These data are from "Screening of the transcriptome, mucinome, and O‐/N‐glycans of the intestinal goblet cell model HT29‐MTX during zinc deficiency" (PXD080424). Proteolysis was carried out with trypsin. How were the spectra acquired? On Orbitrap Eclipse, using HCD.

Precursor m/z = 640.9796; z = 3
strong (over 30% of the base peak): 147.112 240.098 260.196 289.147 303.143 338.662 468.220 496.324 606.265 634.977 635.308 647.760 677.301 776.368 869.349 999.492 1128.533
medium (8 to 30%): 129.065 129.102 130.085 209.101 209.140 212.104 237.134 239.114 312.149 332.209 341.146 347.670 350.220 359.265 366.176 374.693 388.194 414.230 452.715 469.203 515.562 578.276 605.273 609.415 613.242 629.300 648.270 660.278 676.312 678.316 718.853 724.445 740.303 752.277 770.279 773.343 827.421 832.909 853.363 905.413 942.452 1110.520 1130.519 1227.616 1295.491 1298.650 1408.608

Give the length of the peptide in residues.
17 amino acid residues.

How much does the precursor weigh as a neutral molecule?
Mass (neutral) 1919.917 Da, computed as (m/z − 1.00728) × 3.

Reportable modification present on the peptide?
No reportable modification.

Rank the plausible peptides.
1. QQTQHAVEGDCDIHVLK 99%

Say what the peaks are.
y1 +K (147.112); y2 +L (260.196); y3 +V (359.265); y4 +H (496.324); y5 +I (609.415); y6 +D (724.445); y7²⁺ +C (414.230); y9 +GD (999.492); y10 +E (1128.533); y11 +V (1227.616); y12 +A (1298.650); y15²⁺ +TQH (832.909); b5²⁺ (312.149); b6²⁺ +A (347.670); y1-H2O (129.102); y1-NH3 (130.085); y10-H2O (1110.520); b2-H2O (239.114); b2-NH3 (240.098); b3-NH3 (341.146); b4-H2O (468.220); b4-NH3 (469.203); b5-H2O (605.273); b5-NH3 (606.265); b5-H2O²⁺ (303.143); b6-H2O (676.312); b6-NH3 (677.301); b6-H2O²⁺ (338.662); b7-NH3 (776.368); b7-H2O²⁺ (388.194); b8-NH3 (905.413); b8-H2O²⁺ (452.715); b12-NH3 (1295.491); b12-H2O²⁺ (647.760); b13-NH3 (1408.608); prec-H2O³⁺ (634.977); prec-NH3³⁺ (635.308); internal HV-CO (209.140); internal HV (237.134); internal IHV (350.220); internal DIH (366.176)

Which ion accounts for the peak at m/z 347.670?
Peak m/z 347.670 -> b6²⁺: the first 6 residues (QQTQHA), charge 2+.

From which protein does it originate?
Alpha-2-HS-glycoprotein (AHSG, P12763, Bos taurus), residues 104 to 120.